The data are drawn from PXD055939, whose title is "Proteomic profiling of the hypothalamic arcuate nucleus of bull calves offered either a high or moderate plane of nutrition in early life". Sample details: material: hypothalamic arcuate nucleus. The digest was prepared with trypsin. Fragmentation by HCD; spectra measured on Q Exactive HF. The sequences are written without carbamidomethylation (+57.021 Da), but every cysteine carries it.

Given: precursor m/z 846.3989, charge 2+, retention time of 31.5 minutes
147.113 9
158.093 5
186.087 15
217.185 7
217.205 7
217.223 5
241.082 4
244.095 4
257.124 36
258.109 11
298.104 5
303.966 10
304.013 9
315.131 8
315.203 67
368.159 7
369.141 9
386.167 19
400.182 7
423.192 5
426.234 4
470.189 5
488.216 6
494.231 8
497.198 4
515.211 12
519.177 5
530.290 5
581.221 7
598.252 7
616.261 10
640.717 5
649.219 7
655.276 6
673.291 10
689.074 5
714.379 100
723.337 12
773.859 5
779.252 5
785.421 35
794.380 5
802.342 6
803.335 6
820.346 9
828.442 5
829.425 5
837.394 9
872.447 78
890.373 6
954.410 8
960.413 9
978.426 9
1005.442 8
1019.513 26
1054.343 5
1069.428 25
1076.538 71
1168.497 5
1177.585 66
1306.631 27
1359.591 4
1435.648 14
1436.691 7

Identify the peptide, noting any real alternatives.
AGQEETGFSAPSSQPAK, near certain, 99%

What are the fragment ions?
* 147.113 = y1
* 158.093 = int GQ-CO
* 186.087 = int GQ
* 257.124 = b3
* 258.109 = int QE
* 315.131 = int GQE
* 315.203 = y3
* 368.159 = b4-H2O
* 369.141 = b4-NH3
* 386.167 = b4
* 400.182 = int PSSQ
* 426.234 = y4-NH3
* 497.198 = b5-H2O
* 515.211 = b5
* 530.290 = y5
* 598.252 = b6-H2O
* 616.261 = b6
* 655.276 = b7-H2O
* 714.379 = y7
* 773.859 = y15-NH3++
* 785.421 = y8
* 802.342 = b8-H2O
* 820.346 = b8
* 837.394 = parent-H2O++
* 872.447 = y9
* 960.413 = b10-H2O
* 978.426 = b10
* 1019.513 = y10
* 1076.538 = y11
* 1177.585 = y12
* 1306.631 = y13
* 1359.591 = b14-H2O
* 1435.648 = y14

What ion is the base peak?
The signal at m/z 714.379 corresponds to y7, namely the last 7 residues (PSSQPAK), charge 1+.

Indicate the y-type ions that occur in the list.
y1, y3, y5, y7, y8, y9, y10, y11, y12, y13 and y14.